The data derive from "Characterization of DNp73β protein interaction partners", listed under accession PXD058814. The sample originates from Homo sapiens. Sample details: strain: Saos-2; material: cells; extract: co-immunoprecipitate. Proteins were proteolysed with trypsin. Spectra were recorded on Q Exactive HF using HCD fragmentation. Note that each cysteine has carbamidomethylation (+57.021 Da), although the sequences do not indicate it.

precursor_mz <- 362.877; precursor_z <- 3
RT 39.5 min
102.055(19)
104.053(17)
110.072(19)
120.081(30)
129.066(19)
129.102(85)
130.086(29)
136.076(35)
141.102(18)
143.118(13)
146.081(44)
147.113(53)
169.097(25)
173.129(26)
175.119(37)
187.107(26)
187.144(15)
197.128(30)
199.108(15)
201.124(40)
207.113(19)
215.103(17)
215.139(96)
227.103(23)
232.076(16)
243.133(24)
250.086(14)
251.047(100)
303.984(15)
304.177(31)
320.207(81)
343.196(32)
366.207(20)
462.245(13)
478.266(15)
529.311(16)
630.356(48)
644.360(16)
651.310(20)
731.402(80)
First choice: IEITTERPK, almost certain, 99%
Modified residues: none
Chemical formula: C47H83N13O16
Monoisotopic mass: 1085.6081 Da
Specificity: one end was not made by the enzyme
Residues whose order the peaks leave open: I1-E2, E6-P8
Labelled peaks:
147.11: y1 +K
529.31: y4 +ERP
630.36: y5 +T
731.40: y6 +T
366.21: y6^2+
243.13: b2 +IE
129.10: y1-18
130.09: y1-17
478.27: y8-18^2+
462.25: b8-17^2+
215.14: a2
102.06: immonium E